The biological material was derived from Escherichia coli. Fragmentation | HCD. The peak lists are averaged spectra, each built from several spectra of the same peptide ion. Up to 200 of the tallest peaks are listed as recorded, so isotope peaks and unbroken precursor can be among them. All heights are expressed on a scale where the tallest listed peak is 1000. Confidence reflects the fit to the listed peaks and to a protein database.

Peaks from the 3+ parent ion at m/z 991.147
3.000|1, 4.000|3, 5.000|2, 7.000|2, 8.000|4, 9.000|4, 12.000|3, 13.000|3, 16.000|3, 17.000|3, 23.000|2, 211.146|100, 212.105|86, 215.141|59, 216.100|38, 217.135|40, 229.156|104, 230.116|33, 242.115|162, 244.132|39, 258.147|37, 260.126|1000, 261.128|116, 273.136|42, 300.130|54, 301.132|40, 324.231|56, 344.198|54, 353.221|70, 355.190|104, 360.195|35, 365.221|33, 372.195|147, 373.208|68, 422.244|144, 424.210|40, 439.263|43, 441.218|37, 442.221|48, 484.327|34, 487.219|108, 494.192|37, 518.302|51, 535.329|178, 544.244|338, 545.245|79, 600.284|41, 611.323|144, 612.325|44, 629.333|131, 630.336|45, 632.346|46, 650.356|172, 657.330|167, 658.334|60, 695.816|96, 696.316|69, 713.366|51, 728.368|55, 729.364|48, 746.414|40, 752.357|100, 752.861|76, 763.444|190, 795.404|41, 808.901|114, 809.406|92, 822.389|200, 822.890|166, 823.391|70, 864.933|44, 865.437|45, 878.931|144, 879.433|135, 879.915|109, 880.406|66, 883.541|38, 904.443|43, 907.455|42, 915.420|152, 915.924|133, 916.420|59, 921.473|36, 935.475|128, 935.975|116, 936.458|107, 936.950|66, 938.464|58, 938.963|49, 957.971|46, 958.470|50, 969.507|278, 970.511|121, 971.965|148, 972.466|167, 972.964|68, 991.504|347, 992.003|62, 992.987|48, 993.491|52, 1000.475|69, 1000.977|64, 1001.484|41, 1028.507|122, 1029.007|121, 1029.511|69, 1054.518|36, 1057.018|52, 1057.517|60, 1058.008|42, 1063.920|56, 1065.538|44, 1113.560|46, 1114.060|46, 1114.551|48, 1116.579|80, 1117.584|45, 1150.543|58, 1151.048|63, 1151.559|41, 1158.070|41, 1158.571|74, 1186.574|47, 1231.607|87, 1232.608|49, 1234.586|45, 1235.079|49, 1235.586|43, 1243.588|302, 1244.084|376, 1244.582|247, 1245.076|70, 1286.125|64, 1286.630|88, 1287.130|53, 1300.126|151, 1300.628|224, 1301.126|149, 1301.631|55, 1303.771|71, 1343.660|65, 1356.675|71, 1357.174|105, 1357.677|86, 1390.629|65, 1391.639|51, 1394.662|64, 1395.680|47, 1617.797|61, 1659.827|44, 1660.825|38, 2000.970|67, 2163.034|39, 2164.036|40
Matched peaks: y3 260.13, y4 373.21, y17(2+) 938.46, y22(2+) 1158.07, b3 372.20, b4 487.22, b5 544.24, b6 657.33, b7 728.37, b15 1659.83, b16(2+) 878.93, b19(2+) 1000.48, b20 2163.03, b21(2+) 1150.54, b23(2+) 1243.59, b24(2+) 1300.13, b25(2+) 1356.68, y3-H2O 242.12, y21-H2O(2+) 1113.56, b23-H2O(2+) 1234.59, a3 344.20, a6 629.33, int LLP 324.23, int DLLP 439.26, y3 isotope 261.13, b5 isotope 545.25, a6 isotope 630.34, b6 isotope 658.33, b7 isotope 729.36, b16(2+) isotope 879.43, y17(2+) isotope 938.96, b19(2+) isotope 1000.98, b19(2+) 2nd isotope 1001.48, y21-H2O(2+) isotope 1114.06, y21-H2O(2+) 2nd isotope 1114.55, b21(2+) isotope 1151.05, b21(2+) 2nd isotope 1151.56, y22(2+) isotope 1158.57, b23-H2O(2+) isotope 1235.08, b23-H2O(2+) 2nd isotope 1235.59, b23(2+) isotope 1244.08, b23(2+) 2nd isotope 1244.58, b23(2+) 3rd isotope 1245.08, b24(2+) isotope 1300.63, b24(2+) 2nd isotope 1301.13, b24(2+) 3rd isotope 1301.63, b25(2+) isotope 1357.17, b25(2+) 2nd isotope 1357.68, b15 isotope 1660.83, b20 isotope 2164.04
Peptide matches:
#1 Q[Gln->pyro-Glu]FLDGIADGPVPFRYPAGDYHADLLPGS (0.99)
Mods: cyclisation to pyroglutamate on Q1 | Calculated mass: 2970.4188 Da | Explained intensity: 44% | Bonds covered: 14 of 27 | Species: Escherichia coli